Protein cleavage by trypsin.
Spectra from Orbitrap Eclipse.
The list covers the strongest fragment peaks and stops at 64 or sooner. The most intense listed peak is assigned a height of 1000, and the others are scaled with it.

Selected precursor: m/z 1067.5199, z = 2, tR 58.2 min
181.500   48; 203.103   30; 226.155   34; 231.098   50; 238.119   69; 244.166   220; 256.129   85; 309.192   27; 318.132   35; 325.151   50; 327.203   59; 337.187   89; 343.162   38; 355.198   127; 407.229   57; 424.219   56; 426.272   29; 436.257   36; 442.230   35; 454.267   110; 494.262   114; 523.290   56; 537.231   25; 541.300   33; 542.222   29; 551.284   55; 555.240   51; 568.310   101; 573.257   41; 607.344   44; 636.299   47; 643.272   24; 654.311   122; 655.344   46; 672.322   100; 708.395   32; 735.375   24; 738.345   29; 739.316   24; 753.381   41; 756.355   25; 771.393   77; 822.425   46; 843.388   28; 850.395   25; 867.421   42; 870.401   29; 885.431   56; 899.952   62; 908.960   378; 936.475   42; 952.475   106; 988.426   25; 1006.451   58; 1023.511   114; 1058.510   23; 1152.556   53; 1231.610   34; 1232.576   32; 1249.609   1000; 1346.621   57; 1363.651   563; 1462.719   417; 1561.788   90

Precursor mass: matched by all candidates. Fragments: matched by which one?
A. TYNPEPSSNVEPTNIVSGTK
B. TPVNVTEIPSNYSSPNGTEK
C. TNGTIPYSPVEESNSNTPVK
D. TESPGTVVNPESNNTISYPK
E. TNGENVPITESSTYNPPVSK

TESPGTVVNPESNNTISYPK, candidate D. Number of matched b and y ions: 1 for A, 0 for B, 0 for C, 20 for D and 0 for E.

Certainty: 99%
Fragment matches:
* 203.10 = a2
* 226.16 = y2-H2O
* 231.10 = b2
* 238.12 = internal-PGT-H2O
* 244.17 = y2
* 256.13 = internal-PGT
* 318.13 = b3
* 343.16 = internal-SPGT
* 355.20 = internal-PGTV
* 407.23 = y3
* 454.27 = internal-PGTVV
* 494.26 = y4
* 542.22 = internal-PESNN
* 555.24 = b6-H2O
* 568.31 = internal-PGTVVN
* 573.26 = b6
* 607.34 = y5
* 643.27 = internal-PESNNT
* 654.31 = b7-H2O
* 672.32 = b7
* 708.40 = y6
* 753.38 = b8-H2O
* 771.39 = b8
* 867.42 = b9-H2O
* 885.43 = b9
* 899.95 = y17-H2O²⁺
* 908.96 = y17²⁺
* 936.48 = y8
* 952.48 = y18²⁺
* 1023.51 = y9
* 1058.51 = precursor-H2O²⁺
* 1152.56 = y10
* 1232.58 = y11-NH3
* 1249.61 = y11
* 1346.62 = y12-NH3
* 1363.65 = y12
* 1462.72 = y13
* 1561.79 = y14